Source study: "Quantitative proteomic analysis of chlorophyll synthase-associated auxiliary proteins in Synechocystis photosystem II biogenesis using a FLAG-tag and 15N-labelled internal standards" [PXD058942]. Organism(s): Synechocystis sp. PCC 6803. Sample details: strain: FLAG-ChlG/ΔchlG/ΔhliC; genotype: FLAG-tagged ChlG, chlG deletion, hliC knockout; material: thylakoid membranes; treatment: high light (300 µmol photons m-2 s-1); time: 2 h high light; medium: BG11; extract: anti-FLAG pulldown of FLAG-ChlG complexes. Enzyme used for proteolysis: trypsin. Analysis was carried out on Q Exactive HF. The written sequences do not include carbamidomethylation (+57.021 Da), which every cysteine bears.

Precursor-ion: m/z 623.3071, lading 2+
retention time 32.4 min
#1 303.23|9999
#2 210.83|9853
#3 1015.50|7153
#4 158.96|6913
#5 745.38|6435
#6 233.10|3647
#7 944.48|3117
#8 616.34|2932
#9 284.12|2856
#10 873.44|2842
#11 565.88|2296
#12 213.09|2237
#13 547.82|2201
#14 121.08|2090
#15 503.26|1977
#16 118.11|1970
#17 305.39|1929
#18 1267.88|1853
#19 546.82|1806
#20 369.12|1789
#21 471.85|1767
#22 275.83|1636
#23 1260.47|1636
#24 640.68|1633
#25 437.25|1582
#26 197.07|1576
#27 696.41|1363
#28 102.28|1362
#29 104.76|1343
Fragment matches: 503.26 [y4], 616.34 [y5 +I], 745.38 [y6 +E], 873.44 [y7 +Q], 944.48 [y8 +A], 213.09 [b2-H2O], 284.12 [b3-H2O]
Match: ETAAQEIEAQR
Confidence: 0.99
Runners-up: n/a
Modifications: none | Molecular formula: C50H84N16O21 | Calculated monoisotopic mass: 1244.5997 Da | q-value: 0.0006 | From protein: ATP synthase subunit b' (atpF2, P27183) | Residues: 104-114 | Organism: Synechocystis sp. | Observed mass: 1244.600 Da